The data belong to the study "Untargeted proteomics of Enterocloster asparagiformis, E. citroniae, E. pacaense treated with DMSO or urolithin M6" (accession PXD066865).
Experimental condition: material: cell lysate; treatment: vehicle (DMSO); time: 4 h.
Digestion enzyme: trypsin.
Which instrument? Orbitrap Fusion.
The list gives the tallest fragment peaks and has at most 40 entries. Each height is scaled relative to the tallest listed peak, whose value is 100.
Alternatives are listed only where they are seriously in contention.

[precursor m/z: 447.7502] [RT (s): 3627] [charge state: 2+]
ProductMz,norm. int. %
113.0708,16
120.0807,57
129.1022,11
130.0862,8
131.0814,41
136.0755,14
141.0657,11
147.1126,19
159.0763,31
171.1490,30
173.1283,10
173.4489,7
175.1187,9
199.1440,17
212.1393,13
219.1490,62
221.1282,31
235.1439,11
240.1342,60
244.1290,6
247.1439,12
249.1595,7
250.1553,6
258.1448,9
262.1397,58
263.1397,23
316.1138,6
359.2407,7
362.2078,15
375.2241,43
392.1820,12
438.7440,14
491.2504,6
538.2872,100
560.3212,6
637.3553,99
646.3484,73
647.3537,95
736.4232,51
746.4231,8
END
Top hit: GTVVYLDK - almost certain
PTMs: none | Elemental formula: C41H67N9O13 | Mass error: +0.0 ppm | Matched intensity: 62% | Bonds covered: 6 of 7 | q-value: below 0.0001
Fragment matches: 147.11: y1, 262.14: y2, 375.22: y3, 538.29: y4, 637.36: y5, 736.42: y6, 159.08: b2, 258.14: b3, 129.10: y1-H2O, 130.09: y1-NH3, 244.13: y2-H2O, 141.07: b2-H2O, 240.13: b3-H2O, 131.08: a2, 438.74: parent-H2O^2, 171.15: int. VV-CO, 199.14: int. VV, 235.14: int. VY-CO, 263.14: int. VY, 362.21: int. VVY, 392.18: int. YLD, 491.25: int. VYLD, 136.08: immonium Y